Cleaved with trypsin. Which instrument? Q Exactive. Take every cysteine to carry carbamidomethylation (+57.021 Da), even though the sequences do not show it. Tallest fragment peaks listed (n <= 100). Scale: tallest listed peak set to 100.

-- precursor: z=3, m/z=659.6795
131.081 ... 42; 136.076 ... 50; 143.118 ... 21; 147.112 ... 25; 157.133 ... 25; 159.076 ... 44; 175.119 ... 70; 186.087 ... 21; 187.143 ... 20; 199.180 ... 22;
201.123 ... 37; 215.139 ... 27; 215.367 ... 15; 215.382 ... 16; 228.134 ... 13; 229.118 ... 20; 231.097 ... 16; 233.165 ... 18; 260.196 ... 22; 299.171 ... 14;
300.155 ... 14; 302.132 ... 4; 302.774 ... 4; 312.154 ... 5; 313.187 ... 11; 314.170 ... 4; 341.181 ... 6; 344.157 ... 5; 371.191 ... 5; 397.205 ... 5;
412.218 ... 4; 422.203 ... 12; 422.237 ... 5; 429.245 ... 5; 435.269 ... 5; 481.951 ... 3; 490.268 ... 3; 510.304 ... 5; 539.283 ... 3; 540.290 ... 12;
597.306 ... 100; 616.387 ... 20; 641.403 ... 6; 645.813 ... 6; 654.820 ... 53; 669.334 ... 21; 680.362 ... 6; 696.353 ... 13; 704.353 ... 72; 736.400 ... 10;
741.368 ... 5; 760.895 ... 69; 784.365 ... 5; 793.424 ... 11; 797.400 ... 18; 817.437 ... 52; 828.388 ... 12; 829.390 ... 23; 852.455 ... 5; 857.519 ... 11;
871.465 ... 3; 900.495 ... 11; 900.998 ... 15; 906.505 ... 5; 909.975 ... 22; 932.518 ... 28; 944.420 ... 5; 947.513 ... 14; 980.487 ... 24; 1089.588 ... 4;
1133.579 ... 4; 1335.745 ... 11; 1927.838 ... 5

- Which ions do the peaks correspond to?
  597.306 = y10++, 704.353 = y12++, 175.119 = y1+, 760.895 = y13++, 654.820 = y11++, 817.437 = y14++, 159.076 = b2+, 131.081 = a2+, 980.487 = y8+, 909.975 = y16++, 669.334 = y5+, 186.087 = internal GQ, 299.171 = internal GQI, 540.290 = y4+, 645.813 = y11-H2O++, 312.154 = internal PVD, 784.365 = y6+, 344.157 = b4+, 539.283 = b11-NH3++, 490.268 = b10-H2O++

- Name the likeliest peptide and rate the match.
  GTGQIIVN(+0.98)GRPVDEFFAR (confidence 99%)

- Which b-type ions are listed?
  b2 and b4.

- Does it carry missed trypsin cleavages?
  It has none.

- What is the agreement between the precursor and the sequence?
  The computed m/z is 659.6778; the error is therefore +2.6 ppm.

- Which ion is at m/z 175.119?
  The peak at m/z 175.119 is the ion y1+, which here means the last residue (R), charge 1+.